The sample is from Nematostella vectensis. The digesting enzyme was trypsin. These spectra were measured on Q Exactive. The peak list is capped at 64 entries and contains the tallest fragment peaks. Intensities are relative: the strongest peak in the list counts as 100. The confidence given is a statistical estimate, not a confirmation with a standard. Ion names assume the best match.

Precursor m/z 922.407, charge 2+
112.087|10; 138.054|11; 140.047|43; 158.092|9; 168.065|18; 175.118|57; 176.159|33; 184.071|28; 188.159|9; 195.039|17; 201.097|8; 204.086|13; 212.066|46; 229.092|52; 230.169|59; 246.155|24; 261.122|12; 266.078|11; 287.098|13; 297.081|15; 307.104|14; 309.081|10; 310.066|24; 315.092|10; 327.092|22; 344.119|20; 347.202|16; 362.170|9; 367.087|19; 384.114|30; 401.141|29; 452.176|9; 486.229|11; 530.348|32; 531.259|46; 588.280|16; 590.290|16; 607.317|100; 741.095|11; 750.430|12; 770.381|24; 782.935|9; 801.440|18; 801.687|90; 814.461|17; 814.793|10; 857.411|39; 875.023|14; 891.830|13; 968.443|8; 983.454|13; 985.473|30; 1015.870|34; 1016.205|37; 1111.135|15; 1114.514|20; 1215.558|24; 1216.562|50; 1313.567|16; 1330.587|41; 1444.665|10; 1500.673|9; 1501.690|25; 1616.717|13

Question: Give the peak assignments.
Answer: {"607.317": "y5", "175.118": "y1", "229.092": "b2", "212.066": "b2-NH3", "1330.587": "y11", "857.411": "y7", "985.473": "y8", "384.114": "b4-NH3", "401.141": "b4", "770.381": "y6", "246.155": "y2", "1215.558": "y10", "327.092": "b3-NH3", "1114.514": "y9", "344.119": "b3", "347.202": "y3", "590.290": "y5-NH3", "1313.567": "y11-NH3", "287.098": "int(NDG)", "261.122": "int(YP)", "112.087": "imm R-NH3", "158.092": "y1-NH3", "362.170": "int(PYT)", "201.097": "a2", "968.443": "y8-NH3"}

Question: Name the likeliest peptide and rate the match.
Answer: NNDGIDTEQSYPYTAR - confident, 99%

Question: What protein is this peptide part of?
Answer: Cathepsin L (NEMVEDRAFT_v1g180651, A7RPY5), residues 187 to 202.

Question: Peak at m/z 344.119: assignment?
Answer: The identity of the m/z 344.119 peak is b3: the first 3 residues (NND), charge 1+.

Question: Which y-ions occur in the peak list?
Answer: y1, y2, y3, y5, y6, y7, y8, y9, y10 and y11.